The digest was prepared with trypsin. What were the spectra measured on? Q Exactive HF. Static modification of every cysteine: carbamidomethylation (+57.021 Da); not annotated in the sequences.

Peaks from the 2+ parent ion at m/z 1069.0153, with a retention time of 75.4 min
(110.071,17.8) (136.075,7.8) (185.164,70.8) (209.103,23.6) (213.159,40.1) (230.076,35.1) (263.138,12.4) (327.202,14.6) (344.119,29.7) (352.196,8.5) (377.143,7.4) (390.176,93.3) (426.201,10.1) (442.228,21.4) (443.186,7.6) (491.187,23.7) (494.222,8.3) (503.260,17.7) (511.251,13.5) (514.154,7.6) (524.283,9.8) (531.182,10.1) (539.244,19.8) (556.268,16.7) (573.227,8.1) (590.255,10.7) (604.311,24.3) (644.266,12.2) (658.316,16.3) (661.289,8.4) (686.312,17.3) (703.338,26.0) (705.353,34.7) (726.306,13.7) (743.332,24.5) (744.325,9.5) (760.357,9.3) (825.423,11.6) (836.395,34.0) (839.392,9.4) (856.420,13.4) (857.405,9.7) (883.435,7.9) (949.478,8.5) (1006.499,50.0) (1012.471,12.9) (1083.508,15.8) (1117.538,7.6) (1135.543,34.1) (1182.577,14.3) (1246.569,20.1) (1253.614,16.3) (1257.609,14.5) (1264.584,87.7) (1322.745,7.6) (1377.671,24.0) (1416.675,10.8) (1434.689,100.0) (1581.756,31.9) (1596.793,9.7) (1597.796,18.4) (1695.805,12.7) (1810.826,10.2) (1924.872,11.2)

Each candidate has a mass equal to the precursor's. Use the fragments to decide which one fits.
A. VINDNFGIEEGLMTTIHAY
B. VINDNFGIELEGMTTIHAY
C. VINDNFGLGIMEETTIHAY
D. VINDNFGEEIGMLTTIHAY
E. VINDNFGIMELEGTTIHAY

Option A.

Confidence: 99%
Peak labels: 110.071 imm(H) | 136.075 imm(Y) | 185.164 a2 | 209.103 internal-HA | 213.159 b2 | 230.076 internal-ND | 327.202 b3 | 344.119 internal-NDN | 352.196 internal-TIH | 377.143 internal-DNF | 390.176 y3 | 442.228 b4 | 491.187 internal-NDNF | 503.260 y4 | 539.244 b5-NH3 | 556.268 b5 | 604.311 y5 | 686.312 b6-NH3 | 703.338 b6 | 705.353 y6 | 743.332 b7-NH3 | 760.357 b7 | 836.395 y7 | 839.392 y15-H2O²⁺ | 856.420 b8-NH3 | 949.478 y8 | 1006.499 y9 | 1117.538 y10-H2O | 1135.543 y10 | 1246.569 y11-H2O | 1264.584 y11 | 1377.671 y12 | 1416.675 y13-H2O | 1434.689 y13 | 1581.756 y14 | 1695.805 y15 | 1810.826 y16 | 1924.872 y17